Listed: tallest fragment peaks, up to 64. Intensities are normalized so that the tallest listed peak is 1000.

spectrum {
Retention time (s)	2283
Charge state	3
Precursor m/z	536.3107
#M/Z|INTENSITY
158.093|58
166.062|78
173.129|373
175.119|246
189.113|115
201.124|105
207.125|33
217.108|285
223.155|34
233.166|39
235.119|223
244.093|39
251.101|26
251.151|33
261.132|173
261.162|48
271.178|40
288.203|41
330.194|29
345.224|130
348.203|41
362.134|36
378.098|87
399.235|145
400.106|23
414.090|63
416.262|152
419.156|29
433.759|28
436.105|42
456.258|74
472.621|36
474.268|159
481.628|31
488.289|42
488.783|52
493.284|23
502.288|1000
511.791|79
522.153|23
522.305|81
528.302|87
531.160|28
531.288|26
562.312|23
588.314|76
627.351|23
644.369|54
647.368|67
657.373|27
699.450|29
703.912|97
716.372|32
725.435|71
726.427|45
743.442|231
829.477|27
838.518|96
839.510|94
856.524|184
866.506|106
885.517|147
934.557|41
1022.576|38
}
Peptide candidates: {"SLLGLTHGEAVQLLR": 0.95}
Formula: C71H123N21O21
Mass error: -6.2 ppm
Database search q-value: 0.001
Organism: Homo sapiens
Measured neutral mass: 1605.910 Da
Termini: one end was not made by the enzyme
Order taken from the database: S1-L2, G4-L5, G8-E9, A10-L13
Annotated peaks: 158.09 y1-NH3 | 173.13 a2 | 175.12 y1 | 201.12 b2 | 271.18 y2-NH3 | 288.20 y2 | 511.79 y9++ | 562.31 y10++ | 647.37 y12++ | 699.45 y6 | 703.91 y13++ | 885.52 y8 | 1022.58 y9

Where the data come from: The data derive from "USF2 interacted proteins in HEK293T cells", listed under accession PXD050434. The biological material was derived from Homo sapiens. Recorded for this sample: strain: HEK293T; material: cells; genotype: overexpression of GFP-USF2; treatment: GFP-Trap pull-down (bait GFP-USF2); extract: GFP-Trap eluate. Digestion was done with trypsin. Instrument: Orbitrap Exploris 240 (fragmentation by HCD).